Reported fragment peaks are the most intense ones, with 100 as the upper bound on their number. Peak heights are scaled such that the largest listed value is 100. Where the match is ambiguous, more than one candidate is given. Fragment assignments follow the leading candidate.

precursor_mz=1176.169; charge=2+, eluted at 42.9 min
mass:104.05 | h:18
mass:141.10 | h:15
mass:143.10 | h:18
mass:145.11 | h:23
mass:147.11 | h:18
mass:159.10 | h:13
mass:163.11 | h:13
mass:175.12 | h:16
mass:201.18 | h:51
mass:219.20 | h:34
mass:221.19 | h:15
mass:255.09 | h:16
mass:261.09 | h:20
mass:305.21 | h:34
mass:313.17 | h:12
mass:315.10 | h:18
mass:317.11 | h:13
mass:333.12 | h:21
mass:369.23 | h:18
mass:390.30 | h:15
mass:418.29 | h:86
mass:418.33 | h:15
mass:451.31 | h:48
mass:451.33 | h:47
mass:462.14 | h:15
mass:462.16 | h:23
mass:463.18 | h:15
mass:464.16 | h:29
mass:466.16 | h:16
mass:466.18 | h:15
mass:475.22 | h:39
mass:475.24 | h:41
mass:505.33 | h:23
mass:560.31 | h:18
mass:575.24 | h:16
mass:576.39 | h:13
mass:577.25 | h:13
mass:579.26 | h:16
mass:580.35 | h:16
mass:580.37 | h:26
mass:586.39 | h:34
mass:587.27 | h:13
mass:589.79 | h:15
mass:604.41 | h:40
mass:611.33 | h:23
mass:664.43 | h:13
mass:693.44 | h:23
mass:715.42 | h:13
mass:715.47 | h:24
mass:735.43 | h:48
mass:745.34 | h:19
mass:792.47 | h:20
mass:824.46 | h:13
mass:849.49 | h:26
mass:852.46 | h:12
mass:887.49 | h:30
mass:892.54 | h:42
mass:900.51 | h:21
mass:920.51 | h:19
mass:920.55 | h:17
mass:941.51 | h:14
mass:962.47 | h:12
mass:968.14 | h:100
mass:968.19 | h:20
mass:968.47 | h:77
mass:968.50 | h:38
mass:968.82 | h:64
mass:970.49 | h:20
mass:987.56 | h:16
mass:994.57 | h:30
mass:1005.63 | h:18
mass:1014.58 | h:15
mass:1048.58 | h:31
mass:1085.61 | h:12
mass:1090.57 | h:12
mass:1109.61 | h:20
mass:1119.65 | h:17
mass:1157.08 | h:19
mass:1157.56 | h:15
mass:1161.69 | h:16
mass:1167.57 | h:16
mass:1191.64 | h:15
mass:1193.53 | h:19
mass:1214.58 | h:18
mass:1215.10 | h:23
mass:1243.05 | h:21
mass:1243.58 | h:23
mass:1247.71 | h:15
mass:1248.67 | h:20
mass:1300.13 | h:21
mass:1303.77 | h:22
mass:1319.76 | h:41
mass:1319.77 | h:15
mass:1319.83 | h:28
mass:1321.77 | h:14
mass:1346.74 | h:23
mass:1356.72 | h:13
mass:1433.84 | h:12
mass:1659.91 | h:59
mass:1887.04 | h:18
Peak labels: 451.31 [y1 +K(itraq8)], 580.37 [y2 +E], 693.44 [y3 +I], 892.54 [y5 +AQ], 1005.63 [y6 +L], 1161.69 [y8 +GV], 1303.77 [y10 +AA], 418.29 [b1 +(itraq8)-I], 505.33 [b2 +S], 735.43 [b4 +VM], 792.47 [b5 +G], 849.49 [b6 +G], 920.51 [b7 +A], 1048.58 [b8 +Q], 1346.74 [b12], 586.39 [b3-H2O], 390.30 [a1], 576.39 [a3], 104.05 [Imm-M], 305.21 [whole tag]
Matches:
1) (itraq8)-ISVMGGAQAAGVLAQIEK(itraq8), 0.90
Modified residues: an iTRAQ 8-plex tag on the N-terminus and an iTRAQ 8-plex tag on K18 | Backbone bonds with an ion: 13 of 17 | Organism: Arachis hypogaea | Precursor neutral mass: 2350.323 Da | Order not fixed by the main ion series: V3-M4, G11-V12, A14-Q15

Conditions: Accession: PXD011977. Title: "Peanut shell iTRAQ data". Material from Arachis hypogaea was analysed. The sample: run type: fraction series; material: shell; extract: high-pH reversed-phase peptide fraction; itraq channels: mixed treatment conditions. Cleavage enzyme: trypsin. Instrument for these spectra: TripleTOF 5600.